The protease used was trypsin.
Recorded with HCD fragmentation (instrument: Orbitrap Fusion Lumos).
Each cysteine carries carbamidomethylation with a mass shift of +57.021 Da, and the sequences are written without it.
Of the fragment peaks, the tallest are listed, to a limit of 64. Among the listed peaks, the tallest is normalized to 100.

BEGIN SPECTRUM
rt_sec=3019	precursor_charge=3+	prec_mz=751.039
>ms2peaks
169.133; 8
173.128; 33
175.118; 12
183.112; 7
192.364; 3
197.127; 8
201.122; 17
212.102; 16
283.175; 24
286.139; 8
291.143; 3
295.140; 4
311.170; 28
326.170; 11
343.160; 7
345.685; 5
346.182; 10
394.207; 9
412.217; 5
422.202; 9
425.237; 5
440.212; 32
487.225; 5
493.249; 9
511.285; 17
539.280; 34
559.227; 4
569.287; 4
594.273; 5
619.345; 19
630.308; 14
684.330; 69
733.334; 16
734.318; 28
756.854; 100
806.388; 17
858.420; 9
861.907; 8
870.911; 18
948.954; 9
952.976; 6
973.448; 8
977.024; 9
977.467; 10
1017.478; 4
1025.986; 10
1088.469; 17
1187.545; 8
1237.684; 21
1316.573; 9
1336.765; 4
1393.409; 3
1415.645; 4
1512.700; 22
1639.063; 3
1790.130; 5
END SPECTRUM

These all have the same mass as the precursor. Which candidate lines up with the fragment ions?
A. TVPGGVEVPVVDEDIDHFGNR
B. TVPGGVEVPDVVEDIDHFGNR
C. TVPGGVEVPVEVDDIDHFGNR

Best fit: C
The counts of b and y ions that match are 19 for A, 18 for B and 22 for C.

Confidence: 99%
Peaks accounted for: 169.13 -> int(VP-28); 173.13 -> a2; 175.12 -> y1; 183.11 -> b2-18; 197.13 -> int(VP); 201.12 -> b2; 212.10 -> int(PGG); 286.14 -> int(GVE); 311.17 -> int(VPGG); 326.17 -> int(EVP); 343.16 -> int(GGVE); 346.18 -> y3; 394.21 -> b5-18; 412.22 -> b5; 425.24 -> int(VEVP); 440.21 -> int(PGGVE); 487.23 -> y8^2; 493.25 -> y4; 511.29 -> b6; 539.28 -> int(PGGVEV); 594.27 -> y10^2; 630.31 -> y5; 684.33 -> y19^3; 756.85 -> y13^2; 806.39 -> y14^2; 858.42 -> y7; 861.91 -> y15-18^2; 870.91 -> y15^2; 948.95 -> y17^2; 973.45 -> y8; 977.47 -> y18^2; 1017.48 -> y19-17^2; 1025.99 -> y19^2; 1088.47 -> y9; 1187.55 -> y10; 1316.57 -> y11; 1415.65 -> y12; 1512.70 -> y13